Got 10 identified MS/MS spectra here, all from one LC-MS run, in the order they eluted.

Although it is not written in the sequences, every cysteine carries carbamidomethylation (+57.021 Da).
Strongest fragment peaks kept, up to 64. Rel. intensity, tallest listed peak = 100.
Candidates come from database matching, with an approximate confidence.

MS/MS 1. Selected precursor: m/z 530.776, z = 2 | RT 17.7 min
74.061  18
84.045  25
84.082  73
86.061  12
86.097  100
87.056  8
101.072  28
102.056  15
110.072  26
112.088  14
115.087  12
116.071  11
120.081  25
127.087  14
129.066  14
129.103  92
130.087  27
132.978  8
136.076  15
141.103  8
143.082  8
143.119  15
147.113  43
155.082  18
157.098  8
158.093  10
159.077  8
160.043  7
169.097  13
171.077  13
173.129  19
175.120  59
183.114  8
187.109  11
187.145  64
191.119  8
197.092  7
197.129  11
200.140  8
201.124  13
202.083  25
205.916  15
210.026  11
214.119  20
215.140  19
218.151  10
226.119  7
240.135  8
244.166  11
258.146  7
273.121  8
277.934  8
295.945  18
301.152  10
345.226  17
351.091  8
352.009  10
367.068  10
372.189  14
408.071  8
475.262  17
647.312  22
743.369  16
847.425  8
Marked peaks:
y1	175.120
y4	475.262
y6	647.312
y8	847.425
b2	214.119
b3	301.152
y1-NH3	158.093
y7-NH3	743.369
y7-NH3(2+)	372.189
b2-NH3	197.092
internal-SLG-H2O	240.135
internal-SLG	258.146
T immonium	74.061
Q-NH3 immonium	84.045
L/I immonium	86.097
N immonium	87.056
Q immonium	101.072
R-NH3 immonium	112.088
Best hit: VNSLGDTAQR
Match probability: 0.99
Modified residues: none; Order taken from the database: V1-N2, G5-D6, T7-Q9

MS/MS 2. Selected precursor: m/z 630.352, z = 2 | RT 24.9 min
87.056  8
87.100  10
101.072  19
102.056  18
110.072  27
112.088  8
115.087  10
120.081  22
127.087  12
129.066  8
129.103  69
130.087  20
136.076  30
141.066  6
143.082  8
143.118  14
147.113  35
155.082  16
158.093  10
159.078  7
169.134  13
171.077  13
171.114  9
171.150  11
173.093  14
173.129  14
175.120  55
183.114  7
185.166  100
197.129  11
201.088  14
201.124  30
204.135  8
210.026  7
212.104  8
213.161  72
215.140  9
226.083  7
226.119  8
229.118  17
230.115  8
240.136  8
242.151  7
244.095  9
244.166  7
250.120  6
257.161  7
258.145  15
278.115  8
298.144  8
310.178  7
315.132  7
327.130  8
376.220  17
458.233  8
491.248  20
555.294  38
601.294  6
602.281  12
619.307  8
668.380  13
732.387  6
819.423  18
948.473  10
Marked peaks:
y1	147.113
y3	376.220
y4	491.248
y5	619.307
y6	732.387
y7	819.423
y8	948.473
b2	213.161
y1-H2O	129.103
y1-NH3	130.087
y2-H2O	257.161
y2-NH3	258.145
y5-H2O	601.294
y5-NH3	602.281
a2	185.166
Q immonium	101.072
E immonium	102.056
Best hit: IVVESIQDTQK
Match probability: 0.99
Modified residues: none; Order taken from the database: I1-V2, T9-Q10

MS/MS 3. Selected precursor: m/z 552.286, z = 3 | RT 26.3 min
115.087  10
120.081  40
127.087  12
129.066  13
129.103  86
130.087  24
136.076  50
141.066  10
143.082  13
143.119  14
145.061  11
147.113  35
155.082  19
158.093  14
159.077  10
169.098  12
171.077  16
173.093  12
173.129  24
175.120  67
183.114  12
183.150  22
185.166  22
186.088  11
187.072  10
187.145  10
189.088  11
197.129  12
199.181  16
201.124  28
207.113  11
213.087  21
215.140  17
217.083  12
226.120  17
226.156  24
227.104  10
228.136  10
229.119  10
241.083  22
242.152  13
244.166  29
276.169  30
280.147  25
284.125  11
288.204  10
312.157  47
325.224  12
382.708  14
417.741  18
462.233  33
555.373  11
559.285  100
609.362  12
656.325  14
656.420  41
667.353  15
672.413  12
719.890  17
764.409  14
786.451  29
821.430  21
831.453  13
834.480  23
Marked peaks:
y1	175.120
y2	276.169
y4	462.233
y5	559.285
y5(2+)	280.147
y13(2+)	719.890
b2	217.083
b6	656.325
y1-NH3	158.093
a2	189.088
internal-PGE	284.125
internal-PKV	325.224
Best hit: TDDPKVPETLPGETR
Match probability: 0.90
Modified residues: none; Order taken from the database: T1-D2, D3-V6, P7-L10, G12-E13

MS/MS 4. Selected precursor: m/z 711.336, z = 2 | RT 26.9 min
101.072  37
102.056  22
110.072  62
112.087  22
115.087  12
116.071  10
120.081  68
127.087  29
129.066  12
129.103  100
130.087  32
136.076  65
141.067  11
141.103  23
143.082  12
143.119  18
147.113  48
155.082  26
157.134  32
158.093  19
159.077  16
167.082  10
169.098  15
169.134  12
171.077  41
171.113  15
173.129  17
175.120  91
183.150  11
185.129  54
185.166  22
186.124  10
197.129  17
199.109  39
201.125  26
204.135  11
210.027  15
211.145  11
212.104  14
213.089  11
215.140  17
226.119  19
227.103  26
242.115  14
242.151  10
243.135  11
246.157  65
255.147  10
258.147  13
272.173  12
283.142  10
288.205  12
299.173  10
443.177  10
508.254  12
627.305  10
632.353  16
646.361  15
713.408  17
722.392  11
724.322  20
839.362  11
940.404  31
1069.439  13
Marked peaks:
y1	175.120
y2	246.157
y4	508.254
y6	724.322
y7	839.362
y8	940.404
y9	1069.439
b2	185.129
y1-NH3	158.093
a2	157.134
internal-PETD	443.177
E immonium	102.056
R-NH3 immonium	112.087
F immonium	120.081
Best hit: LAAPETDTDFDAR
Match probability: 0.99
Modified residues: none; Order taken from the database: L1-A2, A3-P4, T8-D9, F10-D11

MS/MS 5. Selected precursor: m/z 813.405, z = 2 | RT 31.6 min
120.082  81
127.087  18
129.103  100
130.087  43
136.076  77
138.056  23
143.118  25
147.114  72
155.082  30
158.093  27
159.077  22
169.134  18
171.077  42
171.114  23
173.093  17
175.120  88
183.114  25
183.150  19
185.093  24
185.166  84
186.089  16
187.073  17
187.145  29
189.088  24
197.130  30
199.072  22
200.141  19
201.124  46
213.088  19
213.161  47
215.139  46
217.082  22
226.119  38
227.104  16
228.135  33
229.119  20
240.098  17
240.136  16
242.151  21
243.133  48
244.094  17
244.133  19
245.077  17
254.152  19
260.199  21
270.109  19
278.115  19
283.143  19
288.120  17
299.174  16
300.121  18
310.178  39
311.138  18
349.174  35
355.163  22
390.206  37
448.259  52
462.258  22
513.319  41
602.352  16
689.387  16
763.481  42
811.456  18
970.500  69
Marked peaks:
y1	147.114
y3	349.174
y4	462.258
y6	689.387
b2	213.161
y1-H2O	129.103
y1-NH3	130.087
y2-H2O	244.133
a2	185.166
Y immonium	136.076
Best hit: VLTSEDEYNLLSDK
Match probability: 0.90
Modified residues: none; Order taken from the database: V1-L2, T3-Y8, N9-L10, S12-D13

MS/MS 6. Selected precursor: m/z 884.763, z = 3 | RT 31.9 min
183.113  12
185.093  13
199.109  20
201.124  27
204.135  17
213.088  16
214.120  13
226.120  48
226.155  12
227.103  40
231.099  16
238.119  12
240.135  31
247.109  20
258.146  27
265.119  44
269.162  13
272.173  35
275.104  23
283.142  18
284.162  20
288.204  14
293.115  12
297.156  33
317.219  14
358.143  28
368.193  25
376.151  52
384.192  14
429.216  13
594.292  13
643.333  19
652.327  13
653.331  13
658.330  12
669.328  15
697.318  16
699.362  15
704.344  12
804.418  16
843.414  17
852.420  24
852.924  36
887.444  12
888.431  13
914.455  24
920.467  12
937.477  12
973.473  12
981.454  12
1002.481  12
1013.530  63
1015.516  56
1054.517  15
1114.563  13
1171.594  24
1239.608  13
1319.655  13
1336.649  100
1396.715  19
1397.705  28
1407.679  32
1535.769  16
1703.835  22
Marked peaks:
y4	652.327
y6	914.455
y7	1015.516
y9	1239.608
y10	1336.649
y11	1407.679
y11(2+)	704.344
y13	1535.769
y15	1703.835
y15(2+)	852.420
b2	293.115
y15-H2O(2+)	843.414
b2-H2O	275.104
b3-H2O	376.151
a2	265.119
internal-PAG	226.120
internal-AAP	240.135
internal-PAGA	297.156
internal-PAGAA	368.193
y15(2+) M+1	852.924
Best hit: EYTVTEPEPAGAAPSHTYVYQWR
Match probability: 0.90
Modified residues: none; Order taken from the database: E1-Y2, T3-E8, P9-A10, G11-A12, S15-H16, Y18-V19, Y20-R23

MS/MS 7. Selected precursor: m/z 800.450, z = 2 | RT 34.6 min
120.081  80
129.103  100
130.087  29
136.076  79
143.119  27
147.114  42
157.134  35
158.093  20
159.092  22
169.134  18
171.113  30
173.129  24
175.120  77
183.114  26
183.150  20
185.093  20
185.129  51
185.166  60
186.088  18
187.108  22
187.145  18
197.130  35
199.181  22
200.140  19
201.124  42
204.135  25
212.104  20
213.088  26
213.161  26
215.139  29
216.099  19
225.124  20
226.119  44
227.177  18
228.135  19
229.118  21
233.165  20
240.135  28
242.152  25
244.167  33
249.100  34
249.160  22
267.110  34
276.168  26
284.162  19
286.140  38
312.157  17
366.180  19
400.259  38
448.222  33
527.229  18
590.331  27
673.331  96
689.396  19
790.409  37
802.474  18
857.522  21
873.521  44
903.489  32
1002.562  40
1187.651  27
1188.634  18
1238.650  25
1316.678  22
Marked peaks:
y1	175.120
y2	276.168
y7	790.409
y8	903.489
y12	1187.651
y13	1316.678
b2	185.129
y1-NH3	158.093
a2	157.134
Best hit: ALVEGGGILSQVAETR
Match probability: 0.90
Modified residues: none; Order taken from the database: A1-L2, G5-I8, S10-E14

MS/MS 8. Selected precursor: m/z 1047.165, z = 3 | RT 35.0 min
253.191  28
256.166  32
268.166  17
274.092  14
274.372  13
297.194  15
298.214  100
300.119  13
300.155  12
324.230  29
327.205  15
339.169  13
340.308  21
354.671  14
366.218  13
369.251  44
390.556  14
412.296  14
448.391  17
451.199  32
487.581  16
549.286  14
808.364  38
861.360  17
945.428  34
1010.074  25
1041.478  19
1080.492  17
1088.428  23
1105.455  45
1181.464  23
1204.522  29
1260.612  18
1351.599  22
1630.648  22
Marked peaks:
y4	451.199
y7	808.364
y8	945.428
y9	1105.455
y10	1204.522
y11	1351.599
b3	298.214
precursor-NH3(3+)	1041.478
internal-LAA	256.166
internal-PGI	268.166
internal-ALLA	369.251
Best hit: LALLAASGPGIYSDDQSEFVCHTQQSGCK
Match probability: 0.90
Modified residues: only the fixed ones; Order taken from the database: L1-L3, L4-E18, T23-Q25, S26-K29

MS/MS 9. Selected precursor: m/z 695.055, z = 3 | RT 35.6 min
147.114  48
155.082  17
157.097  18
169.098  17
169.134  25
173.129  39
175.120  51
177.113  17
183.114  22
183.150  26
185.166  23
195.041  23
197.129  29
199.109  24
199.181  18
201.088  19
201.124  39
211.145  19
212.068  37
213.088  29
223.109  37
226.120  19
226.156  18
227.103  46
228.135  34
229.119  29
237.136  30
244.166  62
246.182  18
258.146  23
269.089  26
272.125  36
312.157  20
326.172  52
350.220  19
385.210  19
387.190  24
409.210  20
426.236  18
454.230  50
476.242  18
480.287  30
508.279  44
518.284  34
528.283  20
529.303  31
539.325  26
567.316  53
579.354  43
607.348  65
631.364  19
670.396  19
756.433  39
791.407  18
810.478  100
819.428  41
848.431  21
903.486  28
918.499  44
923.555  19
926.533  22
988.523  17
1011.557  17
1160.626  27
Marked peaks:
y1	147.114
y4	518.284
y5	631.364
y8	988.523
b2	169.098
b6	670.396
y2-H2O	258.146
y3-H2O	387.190
b4-NH3(2+)	197.129
Best hit: APLKPYPVSAAEEVIIEEK
Match probability: 0.90
Modified residues: none; Order taken from the database: A1-P2, L3-Y6, P7-A11, E12-V14, I16-E18

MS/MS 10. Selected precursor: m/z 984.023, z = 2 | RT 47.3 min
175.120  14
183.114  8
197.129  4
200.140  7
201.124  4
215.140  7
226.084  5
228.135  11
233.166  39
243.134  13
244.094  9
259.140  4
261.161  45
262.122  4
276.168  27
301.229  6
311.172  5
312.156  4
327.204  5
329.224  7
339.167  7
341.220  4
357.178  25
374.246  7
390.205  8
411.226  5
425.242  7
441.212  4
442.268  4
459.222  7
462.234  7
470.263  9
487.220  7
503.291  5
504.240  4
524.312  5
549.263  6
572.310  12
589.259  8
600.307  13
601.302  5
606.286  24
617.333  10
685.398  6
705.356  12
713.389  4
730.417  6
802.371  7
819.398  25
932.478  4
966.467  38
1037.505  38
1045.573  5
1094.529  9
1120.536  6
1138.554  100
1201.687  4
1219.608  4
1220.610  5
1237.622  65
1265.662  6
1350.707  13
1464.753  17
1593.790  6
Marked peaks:
y1	175.120
y2	276.168
y4	462.234
y5	549.263
y6	606.286
y7	705.356
y8	819.398
y9	966.467
y10	1037.505
y11	1138.554
y12	1237.622
y13	1350.707
y14	1464.753
y15	1593.790
b2	261.161
b3	374.246
b4	503.291
b5	617.333
b6	730.417
y2-NH3	259.140
y6-NH3	589.259
y8-NH3	802.371
y11-H2O	1120.536
y12-H2O	1219.608
b5-NH3	600.307
b6-NH3	713.389
a2	233.166
internal-VT-H2O	183.114
internal-NL-CO	200.140
internal-VT	201.124
internal-LE-CO	215.140
internal-EN-H2O	226.084
internal-NL	228.135
internal-LE	243.134
internal-EN	244.094
internal-FN	262.122
internal-NLV	327.204
internal-LEN-H2O	339.167
internal-LEN	357.178
internal-FLE	390.205
internal-LENL	470.263
y12-H2O M+1	1220.610
Best hit: LFLENLVTAFNVGSGETR
Match probability: 0.99
Modified residues: none; Order taken from the database: L1-F2, G15-E16

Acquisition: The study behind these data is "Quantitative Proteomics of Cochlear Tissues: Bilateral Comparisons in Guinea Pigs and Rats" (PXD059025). Species in the dataset: Rattus norvegicus and Cavia porcellus. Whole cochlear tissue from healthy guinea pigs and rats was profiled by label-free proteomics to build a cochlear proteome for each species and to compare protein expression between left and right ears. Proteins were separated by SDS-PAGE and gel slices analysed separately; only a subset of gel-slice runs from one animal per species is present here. Sample details: run type: fraction series; material: cochlea (whole tissue); health: healthy; extract: SDS-PAGE in-gel trypsin digest; fraction: gel slice 2. The proteins had been digested by trypsin. The fragmentation method was HCD, and the measurements were made on Q Exactive.